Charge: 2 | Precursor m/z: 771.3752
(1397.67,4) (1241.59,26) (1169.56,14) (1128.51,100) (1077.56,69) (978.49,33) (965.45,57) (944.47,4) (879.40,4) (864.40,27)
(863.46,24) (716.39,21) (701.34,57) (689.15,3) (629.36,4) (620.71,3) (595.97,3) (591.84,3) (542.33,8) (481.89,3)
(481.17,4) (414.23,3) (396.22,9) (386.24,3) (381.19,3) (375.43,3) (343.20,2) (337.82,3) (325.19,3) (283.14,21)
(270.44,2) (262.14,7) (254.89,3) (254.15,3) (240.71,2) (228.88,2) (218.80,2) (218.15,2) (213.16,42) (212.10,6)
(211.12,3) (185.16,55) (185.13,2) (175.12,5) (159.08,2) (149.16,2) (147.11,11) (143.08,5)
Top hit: AAGTLYTYPENWR
Conf.: 99%
Elemental formula: C71H100N18O21
Precursor mass error: +3.1 ppm
Matched intensity: 47%
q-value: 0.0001
Neutral mass: 1540.736 Da
Order not shown by the fragments: G3-T4, P9-W12
Ion assignments: 175.12 [y1], 701.34 [y5], 864.40 [y6], 965.45 [y7], 1128.51 [y8], 1241.59 [y9], 143.08 [b2], 414.23 [b5], 283.14 [b4-H2O], 396.22 [b5-H2O], 386.24 [a5], 159.08 [GT internal], 343.20 [AGTL internal]

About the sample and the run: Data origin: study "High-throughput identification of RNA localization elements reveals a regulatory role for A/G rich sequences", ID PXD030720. Sample source (organism): Mus musculus. Sample conditions: material: RNA pull-down eluate from differentiated neuronal cell lysate; extract: desthiobiotinylated RNA affinity purification. Digestion enzyme: trypsin. Data were collected on Q Exactive HF. Peaks come from MaxQuant's processed lists, in which most multiply charged fragments are given as 1+.